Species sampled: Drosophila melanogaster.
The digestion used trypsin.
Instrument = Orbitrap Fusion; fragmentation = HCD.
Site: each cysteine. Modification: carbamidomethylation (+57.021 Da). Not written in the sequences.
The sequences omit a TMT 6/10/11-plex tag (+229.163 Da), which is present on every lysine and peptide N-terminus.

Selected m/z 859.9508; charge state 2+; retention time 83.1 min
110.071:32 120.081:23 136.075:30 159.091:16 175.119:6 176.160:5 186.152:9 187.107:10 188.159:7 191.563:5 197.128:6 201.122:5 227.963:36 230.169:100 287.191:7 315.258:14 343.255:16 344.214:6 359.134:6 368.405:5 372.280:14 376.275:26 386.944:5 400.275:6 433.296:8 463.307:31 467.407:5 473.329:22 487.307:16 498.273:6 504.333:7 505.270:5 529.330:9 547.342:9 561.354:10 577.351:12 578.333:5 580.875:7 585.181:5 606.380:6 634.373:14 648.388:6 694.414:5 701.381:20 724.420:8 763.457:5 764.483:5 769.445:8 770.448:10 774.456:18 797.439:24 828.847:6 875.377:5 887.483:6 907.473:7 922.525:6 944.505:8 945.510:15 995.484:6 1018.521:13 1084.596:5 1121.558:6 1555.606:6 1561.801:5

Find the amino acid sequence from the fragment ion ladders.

Precursor m/z 859.9508 at 2+ works out to 1717.887 Da neutral mass.

Start at 19.018 (water plus a proton) and follow the y series from the C-terminus:
y1 376.275: +357.257 = K(+229.16)
y2 463.307: +87.032 = S
y3 577.351: +114.044 = N
y4 724.420: +147.069 = F
y5 887.483: +163.063 = Y
y6 1018.521: +131.038 = M
What is left from the last y ion to MH+: 700.37 = residues not identified by this step

Start at 1.007 (a proton) and follow the b series from the N-terminus:
b1 343.255: +342.248 = L/I with the terminal +229.16
b2 529.330: +186.075 = W
b4 701.381: +172.051 = possibly D + G
b6 995.484: +294.103 = possibly F + M(+15.99), or M + Y

From these steps alone: LW<gap 172.051>MYFNSK. Read L as L or I.

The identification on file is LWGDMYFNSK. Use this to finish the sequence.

GD weighs 172.048, for the gap of 172.051.
Peptide mass: 1717.890 Da (calculated).

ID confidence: very high
Annotated peaks:
* 230.169 = whole tag
* 463.307 = y2
* 136.075 = Y immonium
* 376.275 = y1
* 120.081 = F immonium
* 701.381 = b4
* 159.091 = W immonium
* 343.255 = b1
* 315.258 = a1
* 1018.521 = y6
* 577.351 = y3
* 529.330 = b2
* 724.420 = y4
* 995.484 = b6
* 887.483 = y5
* 359.134 = internal-WGD